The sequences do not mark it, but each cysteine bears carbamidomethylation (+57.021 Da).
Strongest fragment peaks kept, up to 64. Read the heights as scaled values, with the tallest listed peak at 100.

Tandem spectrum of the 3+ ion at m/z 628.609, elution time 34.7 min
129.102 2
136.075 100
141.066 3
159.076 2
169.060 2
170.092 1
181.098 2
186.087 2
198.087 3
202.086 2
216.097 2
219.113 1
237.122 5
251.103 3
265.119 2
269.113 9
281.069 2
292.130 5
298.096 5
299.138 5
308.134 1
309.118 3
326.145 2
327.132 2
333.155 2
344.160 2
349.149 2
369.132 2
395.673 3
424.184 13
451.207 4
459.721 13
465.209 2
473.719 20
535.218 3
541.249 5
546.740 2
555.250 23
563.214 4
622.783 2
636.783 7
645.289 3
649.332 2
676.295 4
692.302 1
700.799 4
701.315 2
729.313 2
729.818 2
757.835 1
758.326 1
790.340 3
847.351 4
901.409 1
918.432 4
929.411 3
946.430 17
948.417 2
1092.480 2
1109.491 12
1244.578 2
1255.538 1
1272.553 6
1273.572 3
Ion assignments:
136.075	imm Y
141.066	int GT-18
159.076	int GT
186.087	int QG
198.087	int GGT-18
216.097	int GGT
237.122	int TY-28
251.103	y2-18
265.119	int TY
269.113	y2
292.130	int YQ
298.096	b2
299.138	int YY-28
327.132	int YY
349.149	int YQG
369.132	b3
395.673	b7^2
424.184	b8^2
465.209	b9-17^2
473.719	b9^2
535.218	a5
546.740	b10-17^2
555.250	b10^2
563.214	b5
636.783	b11^2
676.295	b6
692.302	b12-17^2
729.313	b13^2
729.818	b13^2 M+1
757.835	b14^2
790.340	b7
847.351	b8
918.432	a9
929.411	b9-17
946.430	b9
1109.491	b10
1255.538	b11-17
1272.553	b11
What it could be: {"CHAGHLNGVYYQGGTYS": "very high"}
Modified residues: only the fixed ones
Molecular formula: C82H114N24O26S
Calculated monoisotopic mass: 1882.8057 Da
Intensity explained: 81%
Bond coverage: 12 of 16
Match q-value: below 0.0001
Protein: Fibrinogen gamma chain (FGG, P02679)
Taxon: Homo sapiens
Precursor neutral mass: 1882.805 Da
Peptide ends: one end was not made by the enzyme

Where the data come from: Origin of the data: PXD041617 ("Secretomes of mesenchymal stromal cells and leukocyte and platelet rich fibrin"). The sample is from Homo sapiens. The study compares the secreted proteome of human bone marrow mesenchymal stromal cells with that of leukocyte- and platelet-rich fibrin, an established growth-factor therapy, in the context of wound healing and regeneration. Conditioned media from three donors per group were analysed by label-free quantitative proteomics, with an additional pooled sample per group. Recorded for this sample: material: L-PRF conditioned medium; extract: conditioned medium, 3 kDa ultrafiltration. Cleaved with trypsin. These are HCD spectra acquired on LTQ Orbitrap Elite.